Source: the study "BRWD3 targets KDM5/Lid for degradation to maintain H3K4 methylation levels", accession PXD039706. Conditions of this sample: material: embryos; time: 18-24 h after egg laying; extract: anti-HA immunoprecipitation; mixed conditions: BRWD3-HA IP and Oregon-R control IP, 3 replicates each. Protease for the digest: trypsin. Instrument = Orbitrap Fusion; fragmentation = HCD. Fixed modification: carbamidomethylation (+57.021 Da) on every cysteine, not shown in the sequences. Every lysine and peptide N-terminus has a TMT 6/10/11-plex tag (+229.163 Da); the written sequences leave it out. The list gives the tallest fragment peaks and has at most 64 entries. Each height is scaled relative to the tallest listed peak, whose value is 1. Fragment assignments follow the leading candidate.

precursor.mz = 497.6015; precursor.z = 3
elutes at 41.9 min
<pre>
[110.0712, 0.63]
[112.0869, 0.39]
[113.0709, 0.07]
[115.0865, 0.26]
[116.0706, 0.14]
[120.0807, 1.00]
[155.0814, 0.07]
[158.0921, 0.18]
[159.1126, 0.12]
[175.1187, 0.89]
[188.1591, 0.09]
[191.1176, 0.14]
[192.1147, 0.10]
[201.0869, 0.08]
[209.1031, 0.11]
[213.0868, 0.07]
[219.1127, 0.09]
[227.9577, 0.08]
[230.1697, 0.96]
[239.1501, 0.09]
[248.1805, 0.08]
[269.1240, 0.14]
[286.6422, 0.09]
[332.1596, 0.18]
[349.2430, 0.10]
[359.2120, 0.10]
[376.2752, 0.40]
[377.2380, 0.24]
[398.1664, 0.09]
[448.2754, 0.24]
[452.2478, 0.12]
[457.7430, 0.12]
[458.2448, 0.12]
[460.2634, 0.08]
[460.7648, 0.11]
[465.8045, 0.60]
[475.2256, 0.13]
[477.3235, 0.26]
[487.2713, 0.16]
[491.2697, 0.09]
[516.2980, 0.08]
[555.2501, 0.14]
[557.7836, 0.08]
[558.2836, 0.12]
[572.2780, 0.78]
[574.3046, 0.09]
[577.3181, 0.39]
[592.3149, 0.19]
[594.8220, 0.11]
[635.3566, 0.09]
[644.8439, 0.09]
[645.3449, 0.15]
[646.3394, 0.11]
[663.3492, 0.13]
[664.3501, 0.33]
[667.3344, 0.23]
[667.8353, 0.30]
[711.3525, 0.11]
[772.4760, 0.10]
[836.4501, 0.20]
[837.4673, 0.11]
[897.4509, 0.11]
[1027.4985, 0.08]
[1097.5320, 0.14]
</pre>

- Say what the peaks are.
  y(1) at 175.1187, y(4) at 475.2256, y(5) at 572.2780, y(5)++ at 286.6422, y(8)++ at 457.7430, y(10)++ at 557.7836, b(1) at 377.2380, b(2) at 448.2754, b(3) at 577.3181, b(4) at 664.3501, b(6)++ at 460.2634, y(1)-NH3 at 158.0921, y(5)-NH3 at 555.2501, y(6)-NH3 at 711.3525, y(8)-NH3 at 897.4509, y(10)-NH3 at 1097.5320, b(4)-H2O at 646.3394, a(1) at 349.2430, int PGN at 269.1240, int PGNE at 398.1664, R-NH3 immonium at 112.0869, F immonium at 120.0807, tag ion at 230.1697, y(8)++ M+1 at 458.2448, y(10)++ M+1 at 558.2836

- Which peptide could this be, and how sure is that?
  FAESVRPGNER (confidence 99%)

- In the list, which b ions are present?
  b1, b2, b3, b4 and b6.